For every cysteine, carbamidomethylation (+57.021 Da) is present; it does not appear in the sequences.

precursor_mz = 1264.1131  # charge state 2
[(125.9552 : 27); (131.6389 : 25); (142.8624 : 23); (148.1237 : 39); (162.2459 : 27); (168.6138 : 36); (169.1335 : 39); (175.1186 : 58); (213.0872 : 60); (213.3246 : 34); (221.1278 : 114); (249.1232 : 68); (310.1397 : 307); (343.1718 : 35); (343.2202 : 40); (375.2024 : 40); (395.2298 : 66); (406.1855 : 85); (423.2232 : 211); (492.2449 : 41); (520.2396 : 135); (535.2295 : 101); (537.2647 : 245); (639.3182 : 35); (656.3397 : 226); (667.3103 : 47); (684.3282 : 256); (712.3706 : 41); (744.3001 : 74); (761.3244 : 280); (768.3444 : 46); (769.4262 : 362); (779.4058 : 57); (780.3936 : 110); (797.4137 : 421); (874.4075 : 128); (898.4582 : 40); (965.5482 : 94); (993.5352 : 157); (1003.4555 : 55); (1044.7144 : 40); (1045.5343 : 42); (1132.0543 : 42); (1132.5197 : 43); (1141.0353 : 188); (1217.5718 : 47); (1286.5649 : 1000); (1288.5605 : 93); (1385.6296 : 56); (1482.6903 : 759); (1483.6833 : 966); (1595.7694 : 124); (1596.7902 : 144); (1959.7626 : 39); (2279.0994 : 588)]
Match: TFPPDLNFLPVPGEELPEECAR [0.99]
Observed mass: 2526.212 Da | Order not shown by the fragments: T1-F2, P3-F8, P12-E14, P17-E18, C20-A21
Labelled peaks:
mz,ion
175.12,y1
406.19,y3
535.23,y4
761.32,y6
874.41,y7
1003.46,y8
1286.56,y11
1385.63,y12
1482.69,y13
1595.77,y14
2279.10,y20
249.12,b2
1045.53,b9
744.30,y6-17
221.13,a2
213.09,internal-PD
310.14,internal-PPD
375.20,internal-LNF
423.22,internal-PPDL
537.26,internal-PPDLN
1483.68,y13 iso1

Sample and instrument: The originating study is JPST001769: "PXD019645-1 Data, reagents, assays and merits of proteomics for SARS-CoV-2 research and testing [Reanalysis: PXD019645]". The proteins underwent trypsin digestion. The instrument in this experiment was Orbitrap Fusion Lumos.